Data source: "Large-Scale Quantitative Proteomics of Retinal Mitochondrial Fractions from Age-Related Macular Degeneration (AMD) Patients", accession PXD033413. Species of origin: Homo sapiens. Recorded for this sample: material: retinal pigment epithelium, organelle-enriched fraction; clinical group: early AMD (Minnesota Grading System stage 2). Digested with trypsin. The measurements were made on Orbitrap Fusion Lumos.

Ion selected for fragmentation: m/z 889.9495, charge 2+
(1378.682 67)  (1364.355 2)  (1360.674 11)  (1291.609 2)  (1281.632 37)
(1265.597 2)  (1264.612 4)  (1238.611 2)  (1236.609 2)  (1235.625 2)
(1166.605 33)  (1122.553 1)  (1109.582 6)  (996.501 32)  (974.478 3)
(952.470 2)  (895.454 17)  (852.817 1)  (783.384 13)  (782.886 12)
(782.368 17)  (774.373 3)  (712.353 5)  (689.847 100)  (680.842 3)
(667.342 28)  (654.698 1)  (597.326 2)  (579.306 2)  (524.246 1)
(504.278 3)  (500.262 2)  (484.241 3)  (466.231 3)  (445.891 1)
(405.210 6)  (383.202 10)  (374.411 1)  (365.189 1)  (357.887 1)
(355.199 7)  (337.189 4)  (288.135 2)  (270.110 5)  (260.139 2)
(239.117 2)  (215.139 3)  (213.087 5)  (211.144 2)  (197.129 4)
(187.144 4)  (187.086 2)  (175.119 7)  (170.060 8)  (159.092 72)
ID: ITWPN(deam)GLTLDYVTER (confidence 0.99)
Calculated monoisotopic mass: 1777.8887 Da; Matched intensity: 88%; From protein: Prolow-density lipoprotein receptor-related protein 1 (LRP1, Q07954); Position in protein: 3188-3202; Residues the ladder does not order: I1-T2, T13-E14
Identified fragments: 689.847: y12^2 | 159.092: Imm-W | 1378.682: y12 | 1281.632: y11 | 1166.605: y10 | 996.501: y8 | 667.342: y5 | 895.454: y7 | 782.368: y6 | 783.384: y13^2 isotope | 782.886: y13^2 | 1360.674: y12-H2O | 175.119: y1 | 1109.582: y9 | 405.210: y3 | 213.087: internal PN(deam) | 270.110: internal PN(deam)G | 187.144: a2 | 197.129: b2-H2O | 1264.612: y11-NH3 | 215.139: b2 | 504.278: y4 | 680.842: y12-H2O^2 | 484.241: internal PN(deam)GLT | 774.373: y13-NH3^2 | 288.135: internal TW | 260.139: internal TW-CO | 597.326: internal PN(deam)GLTL